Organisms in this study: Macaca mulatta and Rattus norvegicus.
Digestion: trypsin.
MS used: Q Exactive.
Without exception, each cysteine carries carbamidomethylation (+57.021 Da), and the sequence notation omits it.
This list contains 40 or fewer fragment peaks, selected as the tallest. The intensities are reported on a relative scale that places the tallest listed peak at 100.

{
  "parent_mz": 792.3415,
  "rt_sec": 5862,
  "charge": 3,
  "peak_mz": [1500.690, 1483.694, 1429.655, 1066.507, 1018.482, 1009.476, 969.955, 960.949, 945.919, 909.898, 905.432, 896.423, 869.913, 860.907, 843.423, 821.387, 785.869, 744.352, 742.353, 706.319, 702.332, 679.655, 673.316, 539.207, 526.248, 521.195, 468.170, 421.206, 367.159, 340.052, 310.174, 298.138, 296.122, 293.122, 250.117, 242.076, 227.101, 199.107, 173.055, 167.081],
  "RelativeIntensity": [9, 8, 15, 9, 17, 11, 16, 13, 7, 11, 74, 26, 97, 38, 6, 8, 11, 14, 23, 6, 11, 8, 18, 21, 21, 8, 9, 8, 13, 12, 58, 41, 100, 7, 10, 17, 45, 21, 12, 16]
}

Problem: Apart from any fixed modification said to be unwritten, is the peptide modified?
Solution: Yes. On the peptide: phosphorylation on S3.

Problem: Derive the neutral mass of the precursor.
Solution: 2374.003 Da = 3 × (m/z − 1.00728).

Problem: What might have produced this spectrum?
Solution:
* DGS[+79.9663]PEAPASPEREEVAFSEYK	almost certain

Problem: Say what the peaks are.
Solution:
- b2, 173.055
- PE-CO internal, 199.107
- PE internal, 227.101
- b3-H3PO4, 242.076
- PEA internal, 298.138
- y2, 310.174
- b3, 340.052
- y3-H2O, 421.206
- b5-H3PO4, 468.170
- y4, 526.248
- b6-H3PO4, 539.207
- y5, 673.316
- y12^2, 742.353
- y6, 744.352
- y13^2, 785.869
- y14^2, 821.387
- y7, 843.423
- y15-H2O^2, 860.907
- y15^2, 869.913
- y16-H2O^2, 896.423
- y16^2, 905.432
- y17-H2O^2, 960.949
- y17^2, 969.955
- y18-H2O^2, 1009.476
- y18^2, 1018.482
- y12, 1483.694

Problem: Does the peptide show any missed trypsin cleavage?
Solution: After R12; 1 in total.